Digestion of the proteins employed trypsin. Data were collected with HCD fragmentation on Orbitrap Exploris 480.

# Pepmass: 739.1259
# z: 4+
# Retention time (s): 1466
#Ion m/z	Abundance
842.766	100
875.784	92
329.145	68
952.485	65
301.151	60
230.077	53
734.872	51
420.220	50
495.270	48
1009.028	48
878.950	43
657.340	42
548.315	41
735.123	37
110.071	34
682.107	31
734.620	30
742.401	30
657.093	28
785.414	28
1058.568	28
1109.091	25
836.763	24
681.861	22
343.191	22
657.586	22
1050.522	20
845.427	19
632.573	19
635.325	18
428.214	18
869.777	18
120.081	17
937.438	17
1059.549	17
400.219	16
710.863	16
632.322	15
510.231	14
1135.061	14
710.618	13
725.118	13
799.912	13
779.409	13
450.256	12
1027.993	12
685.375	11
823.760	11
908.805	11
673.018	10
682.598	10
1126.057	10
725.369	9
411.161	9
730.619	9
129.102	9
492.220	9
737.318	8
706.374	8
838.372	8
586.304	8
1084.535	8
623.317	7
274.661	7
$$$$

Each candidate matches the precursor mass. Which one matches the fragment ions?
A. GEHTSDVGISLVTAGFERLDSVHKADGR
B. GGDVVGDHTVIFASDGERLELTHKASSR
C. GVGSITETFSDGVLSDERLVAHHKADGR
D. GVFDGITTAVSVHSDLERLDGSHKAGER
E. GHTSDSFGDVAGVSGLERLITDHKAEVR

Option B: GGDVVGDHTVIFASDGERLELTHKASSR.

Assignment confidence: firm, 99%
Identified fragments: {"110.071": "H immonium", "120.081": "F immonium", "230.077": "b3+", "274.661": "y5++", "301.151": "a4+", "329.145": "b4+", "343.191": "y6++", "400.219": "a5+", "411.161": "int(GDHT)", "420.220": "y4+", "428.214": "b5+", "450.256": "y8++", "495.270": "y13+++", "548.315": "y5+", "586.304": "y16+++", "635.325": "y17+++", "673.018": "y18+++", "681.861": "y25++++", "682.107": "y25++++ isotope", "685.375": "y6+", "710.618": "y26++++", "710.863": "y26++++ isotope", "734.620": "parent-H2O++++", "734.872": "parent-NH3++++", "735.123": "parent-NH3++++ isotope", "737.318": "b8+", "742.401": "y13++", "785.414": "y21+++", "799.912": "y14++", "823.760": "y22+++", "838.372": "b9+", "842.766": "y23+++", "845.427": "b24+++", "875.784": "y24+++", "878.950": "y16++", "908.805": "y25+++", "937.438": "b10+", "952.485": "y17++", "1009.028": "y18++", "1027.993": "b20++", "1050.522": "b11+", "1058.568": "y19++", "1084.535": "b21++", "1109.091": "y20++", "1126.057": "b22-H2O++", "1135.061": "b22++"}